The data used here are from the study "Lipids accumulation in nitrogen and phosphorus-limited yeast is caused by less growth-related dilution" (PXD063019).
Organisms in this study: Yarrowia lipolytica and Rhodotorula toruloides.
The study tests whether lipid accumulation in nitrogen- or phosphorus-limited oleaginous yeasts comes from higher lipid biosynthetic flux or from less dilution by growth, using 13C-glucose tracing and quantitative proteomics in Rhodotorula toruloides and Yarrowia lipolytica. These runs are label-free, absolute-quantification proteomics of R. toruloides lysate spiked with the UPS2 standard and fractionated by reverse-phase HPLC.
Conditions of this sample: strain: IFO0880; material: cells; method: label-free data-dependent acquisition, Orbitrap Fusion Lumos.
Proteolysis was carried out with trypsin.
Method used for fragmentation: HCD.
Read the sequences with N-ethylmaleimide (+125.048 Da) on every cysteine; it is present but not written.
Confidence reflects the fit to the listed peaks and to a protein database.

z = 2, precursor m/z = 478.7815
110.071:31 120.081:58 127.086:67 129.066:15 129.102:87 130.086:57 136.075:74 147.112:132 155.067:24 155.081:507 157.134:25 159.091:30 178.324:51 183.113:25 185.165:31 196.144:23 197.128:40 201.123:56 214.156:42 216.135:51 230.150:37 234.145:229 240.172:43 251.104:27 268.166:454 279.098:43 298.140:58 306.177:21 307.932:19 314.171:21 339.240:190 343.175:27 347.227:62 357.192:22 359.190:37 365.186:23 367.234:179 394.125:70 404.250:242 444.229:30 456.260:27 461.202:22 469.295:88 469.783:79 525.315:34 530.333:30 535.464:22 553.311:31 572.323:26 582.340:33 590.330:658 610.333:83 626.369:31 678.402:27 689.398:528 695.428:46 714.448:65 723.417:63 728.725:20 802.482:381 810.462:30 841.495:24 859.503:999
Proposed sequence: PGLVWGLSK
Estimated confidence: 0.99
Runners-up: -
PTMs: none
Molecular formula: C46H73N11O11
Precursor mass error: -0.7 ppm
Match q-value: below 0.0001
Precursor neutral mass: 955.548 Da
Ions assigned: 147.11 is y1, 234.15 is y2, 347.23 is y3, 404.25 is y4, 590.33 is y5, 689.40 is y6, 802.48 is y7, 859.50 is y8, 155.08 is b2, 268.17 is b3, 367.23 is b4, 553.31 is b5, 610.33 is b6, 723.42 is b7, 129.10 is y1-H2O, 130.09 is y1-NH3, 216.14 is y2-H2O, 572.32 is y5-H2O, 841.50 is y8-H2O, 127.09 is a2, 240.17 is a3, 339.24 is a4, 525.32 is a5, 582.34 is a6, 695.43 is a7, 183.11 is int(LS-H2O), 201.12 is int(LS), 343.18 is int(VWG), 357.19 is int(WGL), 456.26 is int(GLVW), 159.09 is W immonium